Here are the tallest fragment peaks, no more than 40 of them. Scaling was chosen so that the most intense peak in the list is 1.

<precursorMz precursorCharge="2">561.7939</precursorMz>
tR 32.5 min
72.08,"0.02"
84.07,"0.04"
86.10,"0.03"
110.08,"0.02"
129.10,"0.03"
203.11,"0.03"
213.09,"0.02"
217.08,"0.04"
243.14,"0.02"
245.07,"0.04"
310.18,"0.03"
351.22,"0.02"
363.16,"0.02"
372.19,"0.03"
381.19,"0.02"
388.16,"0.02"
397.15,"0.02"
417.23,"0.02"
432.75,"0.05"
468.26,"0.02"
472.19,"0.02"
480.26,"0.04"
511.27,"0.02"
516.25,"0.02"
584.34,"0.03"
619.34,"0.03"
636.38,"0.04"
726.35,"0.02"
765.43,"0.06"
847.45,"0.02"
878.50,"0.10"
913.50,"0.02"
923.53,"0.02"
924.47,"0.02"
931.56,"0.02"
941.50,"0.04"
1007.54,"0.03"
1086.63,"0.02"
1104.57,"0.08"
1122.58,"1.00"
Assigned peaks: {"86.10": "Imm-L/I", "217.08": "a2", "245.07": "b2", "310.18": "y2", "619.34": "y5-NH3", "636.38": "y5", "765.43": "y6", "878.50": "y7", "913.50": "a8", "924.47": "b8-NH3", "941.50": "b8", "1007.54": "y8"}
Call: DELEAVRKY
Confidence in the match: 99%
Elemental formula: C49H79N13O17
Cleavages seen: 6 of 8

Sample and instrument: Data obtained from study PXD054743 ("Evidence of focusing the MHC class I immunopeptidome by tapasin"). Taxonomy: Homo sapiens. The experiment did not involve protease digestion of the sample. The instrument used was TripleTOF 5600.